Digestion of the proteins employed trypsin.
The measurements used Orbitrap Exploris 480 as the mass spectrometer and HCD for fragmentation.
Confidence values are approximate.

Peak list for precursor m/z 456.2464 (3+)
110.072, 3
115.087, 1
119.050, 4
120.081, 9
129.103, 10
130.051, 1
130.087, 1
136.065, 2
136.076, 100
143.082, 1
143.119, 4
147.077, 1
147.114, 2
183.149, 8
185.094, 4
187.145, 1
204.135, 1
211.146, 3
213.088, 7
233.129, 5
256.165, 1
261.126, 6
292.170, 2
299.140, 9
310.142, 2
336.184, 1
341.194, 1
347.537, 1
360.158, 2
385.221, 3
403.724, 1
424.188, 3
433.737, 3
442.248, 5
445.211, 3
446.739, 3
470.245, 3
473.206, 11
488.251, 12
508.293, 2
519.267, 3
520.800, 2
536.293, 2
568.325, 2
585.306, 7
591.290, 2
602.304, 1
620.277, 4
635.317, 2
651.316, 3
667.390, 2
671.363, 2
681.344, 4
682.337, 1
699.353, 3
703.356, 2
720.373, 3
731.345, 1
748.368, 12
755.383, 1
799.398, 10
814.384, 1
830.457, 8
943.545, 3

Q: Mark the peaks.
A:
- 110.072: imm H
- 129.103: y1-H2O
- 130.087: y1-NH3
- 136.076: imm Y
- 147.114: y1
- 183.149: internal PI-CO
- 204.135: y2
- 211.146: internal PI
- 233.129: internal YP-CO
- 261.126: internal YP
- 299.140: a2
- 341.194: y3
- 347.537: y9^3
- 424.188: b3
- 519.267: b4-H2O
- 520.800: y9^2
- 568.325: y5
- 602.304: b10-NH3^2
- 667.390: y6
- 799.398: b6
- 830.457: y7
- 943.545: y8

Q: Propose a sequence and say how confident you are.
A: YYPIYVNLHGK
Confidence: secure
Alternatives: none